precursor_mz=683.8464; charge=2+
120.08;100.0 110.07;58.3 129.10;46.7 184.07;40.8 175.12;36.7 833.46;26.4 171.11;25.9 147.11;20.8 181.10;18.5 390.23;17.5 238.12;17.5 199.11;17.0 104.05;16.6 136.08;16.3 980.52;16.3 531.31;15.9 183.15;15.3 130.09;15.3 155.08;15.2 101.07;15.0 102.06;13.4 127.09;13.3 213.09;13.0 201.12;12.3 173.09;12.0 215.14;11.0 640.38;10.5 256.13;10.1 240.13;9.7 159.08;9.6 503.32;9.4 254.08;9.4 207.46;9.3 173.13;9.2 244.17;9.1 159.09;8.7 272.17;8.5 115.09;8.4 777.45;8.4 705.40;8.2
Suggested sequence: MGPTFGAMALSGVK (prob. 0.90)
Modified residues: none
Calculated mass: 1365.6785 Da
Matched intensity: 40%
Protein match: Thiamine thiazole synthase (NCU06110, Q1K6I4)
Position in protein: 312-325
Protein's organism: Neurospora crassa
Observed mass: 1365.678 Da
Stretches of unproven order: M1-T4, G6-A7, M8-A9, S11-V13
Peak annotations: 104.05 M immonium; 120.08 F immonium; 129.10 y1-H2O; 130.09 y1-NH3; 147.11 y1; 238.12 int(GPT-H2O); 256.13 int(GPT); 390.23 y4; 503.32 y5; 705.40 y7; 833.46 y9; 980.52 y10

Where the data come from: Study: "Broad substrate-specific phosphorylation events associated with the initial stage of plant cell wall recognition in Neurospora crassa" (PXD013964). The sample was sourced from Neurospora crassa. Recorded for this sample: strain: FGSC 2489; genotype: wild type; medium: Vogel's salts, pre-grown on 2% sucrose; treatment: D-galacturonic acid + L-rhamnose; dose: 1 mM each; time: 2 minute; extract: IMAC phosphopeptide enrichment. For digestion, trypsin was used. The mass spectrometer was Q Exactive.